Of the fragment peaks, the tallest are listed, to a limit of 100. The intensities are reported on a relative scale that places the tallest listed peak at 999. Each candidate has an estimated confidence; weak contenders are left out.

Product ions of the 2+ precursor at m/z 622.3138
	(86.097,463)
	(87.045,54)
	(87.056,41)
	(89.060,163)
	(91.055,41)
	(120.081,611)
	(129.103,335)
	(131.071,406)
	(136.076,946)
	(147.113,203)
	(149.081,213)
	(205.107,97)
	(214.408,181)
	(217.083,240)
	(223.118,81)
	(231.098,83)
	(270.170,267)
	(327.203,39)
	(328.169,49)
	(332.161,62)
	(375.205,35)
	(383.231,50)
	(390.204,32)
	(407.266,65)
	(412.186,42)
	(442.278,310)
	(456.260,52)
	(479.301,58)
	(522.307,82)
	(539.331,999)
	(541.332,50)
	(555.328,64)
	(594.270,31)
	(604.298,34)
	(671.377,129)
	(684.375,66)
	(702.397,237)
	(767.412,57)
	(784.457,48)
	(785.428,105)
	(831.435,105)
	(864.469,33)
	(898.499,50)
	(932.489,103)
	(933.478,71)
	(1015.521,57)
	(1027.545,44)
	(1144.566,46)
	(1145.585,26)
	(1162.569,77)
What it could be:
1. TDENLTYFIK (prob. 99%)
Molecular formula: C57H86N12O19
Monoisotopic mass: 1242.6132 Da
Precursor error: -0.1 ppm
Backbone bonds with an ion: 6 of 9
Protein: DnaJ homolog subfamily C member 16 (PF3D7_1108700, Q8IIR6)
Protein's organism: Plasmodium falciparum
Residues the ladder does not order: T1-D2, T6-Y7, F8-I9
Fragment matches: 86.097 = imm L/I, 87.056 = imm N, 120.081 = imm F, 129.103 = y1-H2O, 136.076 = imm Y, 147.113 = y1, 217.083 = b2, 407.266 = y3, 412.186 = internal TYF, 671.377 = y5, 784.457 = y6, 898.499 = y7, 1027.545 = y8
Likely interfering peptide: KPMVVETFTEYPPLGR, 3+, precursor 621.99. Ions: 442.278 = y4, 539.331 = y5, 684.375 = b6, 702.397 = y6, 785.428 = b7, 831.435 = y7, 932.489 = b8

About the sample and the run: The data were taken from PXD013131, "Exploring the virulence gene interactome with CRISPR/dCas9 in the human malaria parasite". The sample was prepared from Plasmodium falciparum 3D7. Sample conditions: strain: 3D7. Digestion protease: trypsin. Fragment spectra were generated by HCD and measured on Q Exactive HF-X.